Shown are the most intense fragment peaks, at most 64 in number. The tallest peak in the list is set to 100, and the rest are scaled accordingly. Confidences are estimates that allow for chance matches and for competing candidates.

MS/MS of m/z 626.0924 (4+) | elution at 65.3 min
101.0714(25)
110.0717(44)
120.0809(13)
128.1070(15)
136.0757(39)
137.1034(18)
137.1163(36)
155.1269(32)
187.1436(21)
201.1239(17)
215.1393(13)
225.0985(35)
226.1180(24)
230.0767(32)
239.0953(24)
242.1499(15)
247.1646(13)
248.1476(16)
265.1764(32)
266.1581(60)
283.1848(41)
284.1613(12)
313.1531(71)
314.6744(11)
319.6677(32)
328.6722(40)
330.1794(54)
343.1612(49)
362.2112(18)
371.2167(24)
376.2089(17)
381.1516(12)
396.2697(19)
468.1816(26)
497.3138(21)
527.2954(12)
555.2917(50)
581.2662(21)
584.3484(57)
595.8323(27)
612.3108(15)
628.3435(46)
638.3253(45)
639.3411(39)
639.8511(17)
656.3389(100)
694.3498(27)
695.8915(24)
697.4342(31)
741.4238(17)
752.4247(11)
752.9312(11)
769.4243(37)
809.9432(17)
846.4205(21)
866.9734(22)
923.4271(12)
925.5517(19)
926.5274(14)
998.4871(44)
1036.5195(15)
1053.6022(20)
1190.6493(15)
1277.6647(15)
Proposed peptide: YR(+10)PQTLNDLISHQDILSTIQK(+8)
Assignment confidence: firm, 99%
Runners-up: n/a
Chemical formula: C97[13C]12H179N25[15N]6O35
Calculated monoisotopic mass: 2500.3405 Da
Mass error: +0.0 ppm
Bond coverage: 18 of 20
Stretches of unproven order: Y1-R2, P3-Q4
Interpreted peaks: 155.1269 (y1); 283.1848 (y2); 396.2697 (y3); 497.3138 (y4); 584.3484 (y5); 697.4342 (y6); 925.5517 (y8); 1053.6022 (y9); 527.2954 (y9^2); 1190.6493 (y10); 595.8323 (y10^2); 639.3411 (y11^2); 695.8915 (y12^2); 752.4247 (y13^2); 809.9432 (y14^2); 866.9734 (y15^2); 330.1794 (b2); 555.2917 (b4); 656.3389 (b5); 328.6722 (b5^2); 769.4243 (b6); 998.4871 (b8); 846.4205 (b14^2); 137.1163 (y1-18); 265.1764 (y2-18); 266.1581 (y2-17); 284.1613 (y5-17^2); 313.1531 (b2-17); 638.3253 (b5-18); 319.6677 (b5-18^2); 376.2089 (b6-18^2); 628.3435 (a5); 741.4238 (a6); 187.1436 (internal-TL-28); 201.1239 (internal-IS); 215.1393 (internal-TL); 225.0985 (internal-SH); 226.1180 (internal-PQ); 230.0767 (internal-ND); 242.1499 (internal-IQ); 343.1612 (internal-LND); 381.1516 (internal-HQD); 468.1816 (internal-SHQD); 101.0714 (Imm-Q); 110.0717 (Imm-H); 136.0757 (Imm-Y); 752.9312 (y13^2+i)

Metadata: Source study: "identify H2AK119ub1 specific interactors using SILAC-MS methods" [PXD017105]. Sample: Homo sapiens. Conditions of this sample: strain: HEK293T; material: nuclear extract pull-down; extract: mononucleosome pull-down, in-gel digest; bait: H2AK119ub1 mononucleosome and unmodified H2A mononucleosome mixed. Protein cleavage by trypsin. For these measurements the instrument was Q Exactive and fragmentation was done by HCD.